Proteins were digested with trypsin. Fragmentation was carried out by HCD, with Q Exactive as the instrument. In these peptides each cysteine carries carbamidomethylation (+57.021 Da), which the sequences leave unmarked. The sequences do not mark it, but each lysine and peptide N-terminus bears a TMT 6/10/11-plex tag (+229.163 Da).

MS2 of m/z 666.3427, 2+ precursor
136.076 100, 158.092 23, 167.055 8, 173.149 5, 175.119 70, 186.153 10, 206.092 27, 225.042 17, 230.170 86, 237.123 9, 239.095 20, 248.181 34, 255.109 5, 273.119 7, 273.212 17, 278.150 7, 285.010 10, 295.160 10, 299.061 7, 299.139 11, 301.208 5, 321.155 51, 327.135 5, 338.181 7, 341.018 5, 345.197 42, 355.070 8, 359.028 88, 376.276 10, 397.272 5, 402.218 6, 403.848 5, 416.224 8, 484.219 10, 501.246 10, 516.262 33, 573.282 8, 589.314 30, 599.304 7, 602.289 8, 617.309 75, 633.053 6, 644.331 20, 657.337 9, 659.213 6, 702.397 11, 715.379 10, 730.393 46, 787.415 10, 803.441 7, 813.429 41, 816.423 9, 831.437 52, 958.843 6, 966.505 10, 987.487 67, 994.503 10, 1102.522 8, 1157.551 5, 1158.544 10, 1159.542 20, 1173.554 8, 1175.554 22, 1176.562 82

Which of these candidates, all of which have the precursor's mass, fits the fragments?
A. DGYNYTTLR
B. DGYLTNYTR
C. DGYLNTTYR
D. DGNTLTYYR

D fits best.

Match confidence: 0.99
Peak identities: 136.08 immonium Y; 158.09 y1-NH3; 175.12 y1; 230.17 intact tag; 255.11 int(GNT-H2O); 273.12 int(GNT); 299.14 int(YY-CO); 321.16 y2-NH3; 327.14 int(YY); 338.18 y2; 345.20 b1; 402.22 b2; 484.22 y3-NH3; 501.25 y3; 516.26 b3; 589.31 a4; 599.30 b4-H2O; 602.29 y4; 617.31 b4; 657.34 p-H2O²⁺; 702.40 a5; 715.38 y5; 730.39 b5; 803.44 a6; 813.43 b6-H2O; 816.42 y6; 831.44 b6; 966.51 a7; 987.49 y8; 994.50 b7